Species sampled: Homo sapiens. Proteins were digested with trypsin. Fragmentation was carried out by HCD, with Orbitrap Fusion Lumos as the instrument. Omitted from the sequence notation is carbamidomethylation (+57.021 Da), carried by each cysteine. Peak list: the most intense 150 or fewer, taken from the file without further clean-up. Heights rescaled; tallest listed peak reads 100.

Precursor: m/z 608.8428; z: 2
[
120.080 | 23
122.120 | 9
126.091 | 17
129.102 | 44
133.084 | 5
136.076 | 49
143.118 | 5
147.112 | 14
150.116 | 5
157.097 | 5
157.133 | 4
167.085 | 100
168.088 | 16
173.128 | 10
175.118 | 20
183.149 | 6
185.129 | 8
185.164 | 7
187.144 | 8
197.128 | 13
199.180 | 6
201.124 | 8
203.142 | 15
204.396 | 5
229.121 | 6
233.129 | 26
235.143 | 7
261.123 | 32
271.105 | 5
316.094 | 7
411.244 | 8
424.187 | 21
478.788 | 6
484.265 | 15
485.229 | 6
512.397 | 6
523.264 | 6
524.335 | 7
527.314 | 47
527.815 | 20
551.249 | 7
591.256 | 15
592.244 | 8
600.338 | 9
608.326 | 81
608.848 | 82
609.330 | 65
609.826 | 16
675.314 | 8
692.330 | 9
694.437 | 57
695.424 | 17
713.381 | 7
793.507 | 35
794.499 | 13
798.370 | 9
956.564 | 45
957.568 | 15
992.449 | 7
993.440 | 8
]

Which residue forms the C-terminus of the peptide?
Arginine, R.

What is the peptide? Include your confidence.
YPYVGILHVR
Estimated confidence: near certain, 99%
Competing matches: n/a

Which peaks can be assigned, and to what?
129.102: int VG-CO | 136.076: immonium Y | 157.097: int VG | 175.118: y1 | 233.129: a2 | 261.123: b2 | 411.244: y3 | 424.187: b3 | 478.788: y8++ | 523.264: b4 | 524.335: y4 | 527.314: y9++ | 527.815: y9++ 13C | 600.338: precursor-NH3++ | 608.848: precursor++ | 694.437: y6 | 793.507: y7 | 956.564: y8 | 957.568: y8 13C

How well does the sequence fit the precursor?
The calculated value is m/z 608.8455, and the resulting error is -4.4 ppm.

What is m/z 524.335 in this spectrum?
The m/z 524.335 peak is y4, meaning the last 4 residues (LHVR), charge 1+.

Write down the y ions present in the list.
y1, y3, y4, y6, y7, y8 and y9.